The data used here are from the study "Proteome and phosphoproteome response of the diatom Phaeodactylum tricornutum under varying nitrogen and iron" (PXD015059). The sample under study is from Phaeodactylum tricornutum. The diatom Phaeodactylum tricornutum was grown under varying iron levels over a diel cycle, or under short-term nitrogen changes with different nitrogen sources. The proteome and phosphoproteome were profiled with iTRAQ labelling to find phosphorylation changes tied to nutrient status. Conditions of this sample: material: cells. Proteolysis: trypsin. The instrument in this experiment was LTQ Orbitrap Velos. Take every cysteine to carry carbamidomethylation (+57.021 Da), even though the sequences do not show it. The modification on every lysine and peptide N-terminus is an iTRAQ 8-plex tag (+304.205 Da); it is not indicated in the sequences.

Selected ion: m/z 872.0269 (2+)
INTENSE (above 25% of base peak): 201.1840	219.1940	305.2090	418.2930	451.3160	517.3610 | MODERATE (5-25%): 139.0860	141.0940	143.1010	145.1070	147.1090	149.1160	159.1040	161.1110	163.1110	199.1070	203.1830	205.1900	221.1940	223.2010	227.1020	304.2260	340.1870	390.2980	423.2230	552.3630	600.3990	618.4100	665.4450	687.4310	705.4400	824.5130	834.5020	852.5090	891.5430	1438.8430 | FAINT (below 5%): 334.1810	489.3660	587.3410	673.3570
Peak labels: y1 +K (451.32), y2 +T (552.36), y3 +L (665.45), y5 +PE (891.54), b1 +I (418.29), b2 +V (517.36), b3 +T (618.41), b4 +S (705.44), b5 +F (852.51), b3-H2O (600.40), b4-H2O (687.43), b5-H2O (834.50), a1 (390.30), a2 (489.37), a5 (824.51), internal-PE-CO (199.11), internal-PE (227.10), internal-PEL (340.19), intact tag (305.21)
Peptide matches:
  IVTSFPELTK (prob. 99%)
Calculated mass: 1742.0439 Da | Explained intensity: 59% | Protein: ATP phosphoribosyltransferase (PTTT1_LOCUS27230, A0A8J9TNZ4) | Taxon: Phaeodactylum tricornutum